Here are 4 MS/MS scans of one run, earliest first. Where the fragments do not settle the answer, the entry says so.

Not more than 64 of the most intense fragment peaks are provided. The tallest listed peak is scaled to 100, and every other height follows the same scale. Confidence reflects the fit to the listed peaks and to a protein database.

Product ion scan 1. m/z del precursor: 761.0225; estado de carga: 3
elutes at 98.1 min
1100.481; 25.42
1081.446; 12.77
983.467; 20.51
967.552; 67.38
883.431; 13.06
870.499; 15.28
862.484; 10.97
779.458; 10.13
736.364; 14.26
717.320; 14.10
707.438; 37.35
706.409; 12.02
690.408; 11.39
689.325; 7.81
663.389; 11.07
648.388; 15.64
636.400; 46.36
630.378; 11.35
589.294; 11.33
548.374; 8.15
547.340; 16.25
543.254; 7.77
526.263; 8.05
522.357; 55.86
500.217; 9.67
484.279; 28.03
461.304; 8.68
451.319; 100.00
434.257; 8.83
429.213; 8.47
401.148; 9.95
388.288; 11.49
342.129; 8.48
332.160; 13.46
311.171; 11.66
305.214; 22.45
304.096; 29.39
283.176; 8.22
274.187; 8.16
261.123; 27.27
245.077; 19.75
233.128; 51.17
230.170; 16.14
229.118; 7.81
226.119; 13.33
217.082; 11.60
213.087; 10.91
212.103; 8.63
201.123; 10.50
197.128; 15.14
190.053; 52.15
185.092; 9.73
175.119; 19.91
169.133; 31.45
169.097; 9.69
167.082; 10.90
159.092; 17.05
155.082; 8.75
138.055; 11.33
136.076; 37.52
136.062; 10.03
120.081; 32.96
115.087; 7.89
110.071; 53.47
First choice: (ac)-M(ox)NPVYS(ph)PGSSGVPYANAK(tmtpro)
Estimated probability: 0.75
Other contenders: (ac)-M(ox)NPVYSPGS(ph)SGVPYANAK(tmtpro), 0.10; (ac)-M(ox)NPVYSPGSS(ph)GVPYANAK(tmtpro), 0.10
The doubt is over which residue is modified.
Fragment annotation (best match):
1100.481; 25.42 "unassigned"
1081.446; 12.77 "unassigned"
983.467; 20.51 "unassigned"
967.552; 67.38 "y6"
883.431; 13.06 "unassigned"
870.499; 15.28 "y5"
862.484; 10.97 "unassigned"
779.458; 10.13 "unassigned"
736.364; 14.26 "unassigned"
717.320; 14.10 "unassigned"
707.438; 37.35 "y4"
706.409; 12.02 "unassigned"
690.408; 11.39 "y4-17"
689.325; 7.81 "unassigned"
663.389; 11.07 "unassigned"
648.388; 15.64 "unassigned"
636.400; 46.36 "y3"
630.378; 11.35 "unassigned"
589.294; 11.33 "unassigned"
548.374; 8.15 "unassigned"
547.340; 16.25 "unassigned"
543.254; 7.77 "unassigned"
526.263; 8.05 "unassigned"
522.357; 55.86 "y2"
500.217; 9.67 "b4"
484.279; 28.03 "y6^2"
461.304; 8.68 "unassigned"
451.319; 100.00 "y1"
434.257; 8.83 "unassigned"
429.213; 8.47 "unassigned"
401.148; 9.95 "b3"
388.288; 11.49 "unassigned"
342.129; 8.48 "unassigned"
332.160; 13.46 "internal-PYA"
311.171; 11.66 "internal-NPV"
305.214; 22.45 "whole tag"
304.096; 29.39 "b2"
283.176; 8.22 "unassigned"
274.187; 8.16 "unassigned"
261.123; 27.27 "unassigned"
245.077; 19.75 "unassigned"
233.128; 51.17 "unassigned"
230.170; 16.14 "unassigned"
229.118; 7.81 "unassigned"
226.119; 13.33 "unassigned"
217.082; 11.60 "unassigned"
213.087; 10.91 "unassigned"
212.103; 8.63 "unassigned"
201.123; 10.50 "unassigned"
197.128; 15.14 "unassigned"
190.053; 52.15 "b1"
185.092; 9.73 "unassigned"
175.119; 19.91 "unassigned"
169.133; 31.45 "unassigned"
169.097; 9.69 "unassigned"
167.082; 10.90 "unassigned"
159.092; 17.05 "unassigned"
155.082; 8.75 "unassigned"
138.055; 11.33 "unassigned"
136.076; 37.52 "Imm-Y"
136.062; 10.03 "unassigned"
120.081; 32.96 "unassigned"
115.087; 7.89 "unassigned"
110.071; 53.47 "unassigned"

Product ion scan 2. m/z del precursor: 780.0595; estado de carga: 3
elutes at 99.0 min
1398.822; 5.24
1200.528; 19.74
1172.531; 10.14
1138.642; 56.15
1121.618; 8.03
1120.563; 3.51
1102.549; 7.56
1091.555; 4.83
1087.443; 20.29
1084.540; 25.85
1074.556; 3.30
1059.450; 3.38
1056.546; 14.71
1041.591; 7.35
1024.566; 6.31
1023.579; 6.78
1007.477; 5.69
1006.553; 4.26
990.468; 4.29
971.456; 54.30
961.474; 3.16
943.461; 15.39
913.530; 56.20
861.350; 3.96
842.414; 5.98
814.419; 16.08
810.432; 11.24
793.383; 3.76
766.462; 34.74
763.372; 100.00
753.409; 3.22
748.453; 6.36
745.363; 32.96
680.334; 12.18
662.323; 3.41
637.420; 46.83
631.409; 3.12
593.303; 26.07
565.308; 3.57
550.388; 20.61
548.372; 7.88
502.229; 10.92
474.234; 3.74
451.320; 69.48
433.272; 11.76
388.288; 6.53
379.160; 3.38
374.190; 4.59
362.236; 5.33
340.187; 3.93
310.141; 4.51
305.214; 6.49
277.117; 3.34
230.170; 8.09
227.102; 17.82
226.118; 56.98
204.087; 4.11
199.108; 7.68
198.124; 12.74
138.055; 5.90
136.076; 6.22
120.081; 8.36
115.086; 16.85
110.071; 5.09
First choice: (tmtpro)-GAC(cam)ST(ph)PELPQFESVK(tmtpro)
Estimated probability: 0.98
Fragment annotation:
1398.822; 5.24 "unassigned"
1200.528; 19.74 "b8"
1172.531; 10.14 "a8"
1138.642; 56.15 "y7"
1121.618; 8.03 "y7-17"
1120.563; 3.51 "unassigned"
1102.549; 7.56 "b8-98"
1091.555; 4.83 "unassigned"
1087.443; 20.29 "b7"
1084.540; 25.85 "unassigned"
1074.556; 3.30 "unassigned"
1059.450; 3.38 "a7"
1056.546; 14.71 "unassigned"
1041.591; 7.35 "y6"
1024.566; 6.31 "y6-17"
1023.579; 6.78 "y6-18"
1007.477; 5.69 "unassigned"
1006.553; 4.26 "unassigned"
990.468; 4.29 "unassigned"
971.456; 54.30 "unassigned"
961.474; 3.16 "unassigned"
943.461; 15.39 "unassigned"
913.530; 56.20 "y5"
861.350; 3.96 "b5"
842.414; 5.98 "unassigned"
814.419; 16.08 "unassigned"
810.432; 11.24 "unassigned"
793.383; 3.76 "unassigned"
766.462; 34.74 "y4"
763.372; 100.00 "b5-98"
753.409; 3.22 "unassigned"
748.453; 6.36 "y4-18"
745.363; 32.96 "unassigned"
680.334; 12.18 "b4"
662.323; 3.41 "b4-18"
637.420; 46.83 "y3"
631.409; 3.12 "unassigned"
593.303; 26.07 "b3"
565.308; 3.57 "a3"
550.388; 20.61 "y2"
548.372; 7.88 "unassigned"
502.229; 10.92 "internal-PQFE"
474.234; 3.74 "unassigned"
451.320; 69.48 "y1"
433.272; 11.76 "b2"
388.288; 6.53 "unassigned"
379.160; 3.38 "unassigned"
374.190; 4.59 "unassigned"
362.236; 5.33 "b1"
340.187; 3.93 "internal-PEL"
310.141; 4.51 "unassigned"
305.214; 6.49 "whole tag"
277.117; 3.34 "internal-FE"
230.170; 8.09 "unassigned"
227.102; 17.82 "internal-PE"
226.118; 56.98 "internal-PQ"
204.087; 4.11 "unassigned"
199.108; 7.68 "internal-PE-28"
198.124; 12.74 "internal-PQ-28"
138.055; 5.90 "unassigned"
136.076; 6.22 "unassigned"
120.081; 8.36 "Imm-F"
115.086; 16.85 "unassigned"
110.071; 5.09 "unassigned"

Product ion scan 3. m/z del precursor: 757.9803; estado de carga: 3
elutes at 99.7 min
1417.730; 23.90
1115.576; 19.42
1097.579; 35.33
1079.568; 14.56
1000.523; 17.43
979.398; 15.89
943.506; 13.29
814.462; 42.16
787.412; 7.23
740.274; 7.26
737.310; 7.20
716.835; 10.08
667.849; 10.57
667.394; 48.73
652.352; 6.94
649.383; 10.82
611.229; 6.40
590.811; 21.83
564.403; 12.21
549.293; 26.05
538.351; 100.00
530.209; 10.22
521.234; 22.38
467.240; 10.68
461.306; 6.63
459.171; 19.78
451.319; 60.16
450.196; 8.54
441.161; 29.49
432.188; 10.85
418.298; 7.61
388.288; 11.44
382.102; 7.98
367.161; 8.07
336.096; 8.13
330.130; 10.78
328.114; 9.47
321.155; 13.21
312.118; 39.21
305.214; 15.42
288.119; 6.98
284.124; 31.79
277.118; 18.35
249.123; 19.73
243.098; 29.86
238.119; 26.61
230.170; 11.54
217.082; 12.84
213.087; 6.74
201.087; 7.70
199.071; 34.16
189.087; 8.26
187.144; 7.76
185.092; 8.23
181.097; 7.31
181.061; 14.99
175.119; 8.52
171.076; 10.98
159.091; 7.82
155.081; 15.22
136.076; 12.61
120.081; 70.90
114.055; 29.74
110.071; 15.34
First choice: (ac)-AESEAET(ph)PGT(ph)PGEFESK(tmtpro)
Estimated probability: 0.99
Fragment annotation:
1417.730; 23.90 "unassigned"
1115.576; 19.42 "unassigned"
1097.579; 35.33 "y7"
1079.568; 14.56 "y7-18"
1000.523; 17.43 "y6"
979.398; 15.89 "unassigned"
943.506; 13.29 "y5"
814.462; 42.16 "y4"
787.412; 7.23 "unassigned"
740.274; 7.26 "unassigned"
737.310; 7.20 "unassigned"
716.835; 10.08 "y10^2"
667.849; 10.57 "y10-98^2"
667.394; 48.73 "y3"
652.352; 6.94 "unassigned"
649.383; 10.82 "y3-18"
611.229; 6.40 "unassigned"
590.811; 21.83 "y8-98^2"
564.403; 12.21 "unassigned"
549.293; 26.05 "y7^2"
538.351; 100.00 "y2"
530.209; 10.22 "b5"
521.234; 22.38 "unassigned"
467.240; 10.68 "unassigned"
461.306; 6.63 "unassigned"
459.171; 19.78 "b4"
451.319; 60.16 "y1"
450.196; 8.54 "unassigned"
441.161; 29.49 "b4-18"
432.188; 10.85 "unassigned"
418.298; 7.61 "unassigned"
388.288; 11.44 "unassigned"
382.102; 7.98 "internal-AET(ph)"
367.161; 8.07 "unassigned"
336.096; 8.13 "internal-T(ph)PG"
330.130; 10.78 "b3"
328.114; 9.47 "unassigned"
321.155; 13.21 "unassigned"
312.118; 39.21 "b3-18"
305.214; 15.42 "whole tag"
288.119; 6.98 "internal-SEA"
284.124; 31.79 "internal-PGE"
277.118; 18.35 "internal-EF"
249.123; 19.73 "internal-EF-28"
243.098; 29.86 "b2"
238.119; 26.61 "unassigned"
230.170; 11.54 "unassigned"
217.082; 12.84 "internal-ES"
213.087; 6.74 "unassigned"
201.087; 7.70 "internal-EA"
199.071; 34.16 "internal-ES-18"
189.087; 8.26 "internal-ES-28"
187.144; 7.76 "unassigned"
185.092; 8.23 "unassigned"
181.097; 7.31 "unassigned"
181.061; 14.99 "unassigned"
175.119; 8.52 "unassigned"
171.076; 10.98 "unassigned"
159.091; 7.82 "unassigned"
155.081; 15.22 "internal-PG"
136.076; 12.61 "unassigned"
120.081; 70.90 "Imm-F"
114.055; 29.74 "b1"
110.071; 15.34 "unassigned"

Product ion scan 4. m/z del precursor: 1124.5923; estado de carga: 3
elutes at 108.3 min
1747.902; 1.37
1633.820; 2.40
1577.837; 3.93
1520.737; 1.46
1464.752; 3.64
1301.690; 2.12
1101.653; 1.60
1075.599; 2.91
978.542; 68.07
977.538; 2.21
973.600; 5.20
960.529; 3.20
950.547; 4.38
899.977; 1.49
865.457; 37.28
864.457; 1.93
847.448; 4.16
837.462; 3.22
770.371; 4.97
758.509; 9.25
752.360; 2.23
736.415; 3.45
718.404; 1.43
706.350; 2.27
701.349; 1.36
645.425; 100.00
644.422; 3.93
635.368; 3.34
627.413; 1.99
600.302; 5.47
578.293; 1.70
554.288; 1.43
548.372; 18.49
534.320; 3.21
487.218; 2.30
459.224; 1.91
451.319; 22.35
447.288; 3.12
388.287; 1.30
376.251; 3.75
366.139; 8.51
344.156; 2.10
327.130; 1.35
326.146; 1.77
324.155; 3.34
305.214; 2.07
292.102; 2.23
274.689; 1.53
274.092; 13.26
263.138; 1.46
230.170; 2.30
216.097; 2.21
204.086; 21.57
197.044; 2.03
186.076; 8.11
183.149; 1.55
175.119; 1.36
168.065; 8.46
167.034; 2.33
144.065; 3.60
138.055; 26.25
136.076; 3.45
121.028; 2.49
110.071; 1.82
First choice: (tmtpro)-AASTTELPPEYLT(ph)SPLSQQSQLPPK(tmtpro)
Estimated probability: 0.65
Other contenders: (tmtpro)-AASTTELPPEYLTS(ph)PLSQQSQLPPK(tmtpro), 0.30; (tmtpro)-AASTTELPPEYLTSPLS(ph)QQSQLPPK(tmtpro), 0.05
The doubt is over which residue is modified.
Fragment annotation (best match):
1747.902; 1.37 "b14-98"
1633.820; 2.40 "unassigned"
1577.837; 3.93 "b12"
1520.737; 1.46 "unassigned"
1464.752; 3.64 "b11"
1301.690; 2.12 "b10"
1101.653; 1.60 "y7"
1075.599; 2.91 "b8"
978.542; 68.07 "b7"
977.538; 2.21 "unassigned"
973.600; 5.20 "y6"
960.529; 3.20 "b7-18"
950.547; 4.38 "a7"
899.977; 1.49 "unassigned"
865.457; 37.28 "b6"
864.457; 1.93 "unassigned"
847.448; 4.16 "b6-18"
837.462; 3.22 "a6"
770.371; 4.97 "unassigned"
758.509; 9.25 "y4"
752.360; 2.23 "unassigned"
736.415; 3.45 "b5"
718.404; 1.43 "b5-18"
706.350; 2.27 "unassigned"
701.349; 1.36 "unassigned"
645.425; 100.00 "y3"
644.422; 3.93 "unassigned"
635.368; 3.34 "b4"
627.413; 1.99 "y3-18"
600.302; 5.47 "internal-PPEYL"
578.293; 1.70 "unassigned"
554.288; 1.43 "unassigned"
548.372; 18.49 "y2"
534.320; 3.21 "b3"
487.218; 2.30 "internal-PPEY"
459.224; 1.91 "unassigned"
451.319; 22.35 "y1"
447.288; 3.12 "b2"
388.287; 1.30 "unassigned"
376.251; 3.75 "b1"
366.139; 8.51 "unassigned"
344.156; 2.10 "internal-SQQ"
327.130; 1.35 "unassigned"
326.146; 1.77 "internal-SQQ-18"
324.155; 3.34 "internal-PPE"
305.214; 2.07 "whole tag"
292.102; 2.23 "unassigned"
274.689; 1.53 "y2^2"
274.092; 13.26 "unassigned"
263.138; 1.46 "unassigned"
230.170; 2.30 "unassigned"
216.097; 2.21 "internal-SQ"
204.086; 21.57 "unassigned"
197.044; 2.03 "unassigned"
186.076; 8.11 "unassigned"
183.149; 1.55 "unassigned"
175.119; 1.36 "unassigned"
168.065; 8.46 "unassigned"
167.034; 2.33 "unassigned"
144.065; 3.60 "unassigned"
138.055; 26.25 "unassigned"
136.076; 3.45 "Imm-Y"
121.028; 2.49 "unassigned"
110.071; 1.82 "unassigned"

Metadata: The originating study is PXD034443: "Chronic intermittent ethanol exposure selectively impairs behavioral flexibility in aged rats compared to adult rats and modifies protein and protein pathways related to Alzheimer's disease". Taxonomy: Rattus norvegicus. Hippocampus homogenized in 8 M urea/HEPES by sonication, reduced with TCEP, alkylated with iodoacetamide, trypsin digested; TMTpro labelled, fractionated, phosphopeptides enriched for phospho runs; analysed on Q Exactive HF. Digest: trypsin. Instrument for these spectra: Q Exactive HF.